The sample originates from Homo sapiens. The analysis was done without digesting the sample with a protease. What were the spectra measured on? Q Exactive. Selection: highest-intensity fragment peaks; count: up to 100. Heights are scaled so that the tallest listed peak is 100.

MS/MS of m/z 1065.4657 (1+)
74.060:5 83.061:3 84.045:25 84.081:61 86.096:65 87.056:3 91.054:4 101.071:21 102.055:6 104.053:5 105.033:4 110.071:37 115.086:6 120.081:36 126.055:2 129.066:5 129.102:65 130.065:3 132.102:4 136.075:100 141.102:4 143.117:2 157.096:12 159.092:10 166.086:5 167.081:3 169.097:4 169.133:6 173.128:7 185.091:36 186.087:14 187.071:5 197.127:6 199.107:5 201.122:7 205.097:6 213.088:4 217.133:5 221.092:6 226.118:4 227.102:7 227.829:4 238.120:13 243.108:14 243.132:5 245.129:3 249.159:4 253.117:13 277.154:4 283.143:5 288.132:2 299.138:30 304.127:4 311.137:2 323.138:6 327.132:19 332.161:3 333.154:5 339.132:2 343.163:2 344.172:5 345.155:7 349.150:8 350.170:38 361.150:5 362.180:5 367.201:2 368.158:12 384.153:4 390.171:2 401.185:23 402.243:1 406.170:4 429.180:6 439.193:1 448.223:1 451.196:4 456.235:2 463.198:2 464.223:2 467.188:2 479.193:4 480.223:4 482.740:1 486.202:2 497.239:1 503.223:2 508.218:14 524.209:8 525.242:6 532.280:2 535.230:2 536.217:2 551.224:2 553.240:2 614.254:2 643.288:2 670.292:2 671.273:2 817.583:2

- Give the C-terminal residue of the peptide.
  F (phenylalanine).

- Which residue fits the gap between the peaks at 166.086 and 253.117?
  A difference of 87.031 is observed; it matches serine (S), residue mass 87.032.

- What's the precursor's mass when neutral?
  Applying (m/z − 1.00728) × 1 yields 1064.458 Da.

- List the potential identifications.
  1) YYGQGFPSF, probability 99%

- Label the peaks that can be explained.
  136.08 -> immonium Y | 350.17 -> y3 | 120.08 -> immonium F | 299.14 -> a2 | 84.05 -> immonium Q-NH3 | 101.07 -> immonium Q | 327.13 -> b2 | 243.11 -> int(GQG) | 253.12 -> y2 | 349.15 -> int(YGQ) | 333.15 -> int(QGF) | 166.09 -> y1 | 406.17 -> int(YGQG) | 384.15 -> b3 | 332.16 -> y3-H2O | 551.22 -> b5-H2O | 497.24 -> y4